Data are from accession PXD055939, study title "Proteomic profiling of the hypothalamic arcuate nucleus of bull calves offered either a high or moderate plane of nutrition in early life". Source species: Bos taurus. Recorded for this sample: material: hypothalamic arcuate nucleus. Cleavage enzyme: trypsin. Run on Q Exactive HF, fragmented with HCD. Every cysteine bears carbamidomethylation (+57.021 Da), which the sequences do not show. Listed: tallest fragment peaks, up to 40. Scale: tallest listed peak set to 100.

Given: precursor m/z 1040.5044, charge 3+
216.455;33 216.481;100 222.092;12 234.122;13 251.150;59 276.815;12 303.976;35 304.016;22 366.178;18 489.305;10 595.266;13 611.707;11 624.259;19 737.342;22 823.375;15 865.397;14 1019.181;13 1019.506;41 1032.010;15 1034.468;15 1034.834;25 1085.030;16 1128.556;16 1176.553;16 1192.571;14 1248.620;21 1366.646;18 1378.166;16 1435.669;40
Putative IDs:
1. LHDEEIQELQAQIQEQHVQIDM(+15.99)DVSK 90%
Modified residues: oxidation on M22
Calculated monoisotopic mass: 3118.4877 Da
Precursor mass error: +1.2 ppm
Matched intensity: 33%
From protein: Vimentin (VIM, P48616)
Location: 237-262
Species: Bos taurus
Order not fixed by the main ion series: L1-H2, E8-V18, I20-D21, M22-K26
Annotation:
251.150  b2
366.178  b3
595.266  y5
624.259  b5
737.342  b6
823.375  y7
865.397  b7
1034.834  precursor-NH3^3
1085.030  b18^2
1248.620  y21^2